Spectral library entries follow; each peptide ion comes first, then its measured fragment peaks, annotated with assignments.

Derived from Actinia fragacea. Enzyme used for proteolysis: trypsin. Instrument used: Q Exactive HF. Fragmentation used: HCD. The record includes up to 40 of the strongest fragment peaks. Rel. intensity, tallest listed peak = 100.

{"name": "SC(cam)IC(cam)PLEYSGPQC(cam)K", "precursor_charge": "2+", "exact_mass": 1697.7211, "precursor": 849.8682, "masses": [105.066, 129.102, 133.043, 138.055, 140.047, 186.076, 213.032, 220.074, 248.069, 270.144, 274.121, 303.780, 307.143, 315.129, 361.153, 371.173, 378.180, 430.173, 500.217, 521.186, 532.252, 589.274, 669.791, 676.307, 783.877, 839.370, 910.426, 920.419, 943.833, 962.477, 968.410, 1029.515, 1030.488, 1035.448, 1081.489, 1178.548, 1185.572, 1321.544, 1338.580, 1451.659], "heights": [19, 6, 10, 5, 11, 5, 7, 9, 72, 33, 6, 18, 9, 6, 31, 6, 11, 5, 6, 6, 16, 19, 10, 22, 6, 33, 6, 5, 5, 9, 18, 5, 5, 5, 9, 100, 6, 6, 27, 9], "label": ["", "y1-H2O", "Imm-C(cam)", "", "", "", "", "a2", "b2", "", "internal-C(cam)I", "", "y2", "", "b3", "internal-IC(cam)P", "", "", "internal-C(cam)PLE", "b4", "y4", "y5", "y11++", "y6", "", "y7", "", "", "", "", "y8", "", "", "", "y9", "y10", "", "y11-NH3", "y11", "y12"]}
Chance of being right: 99%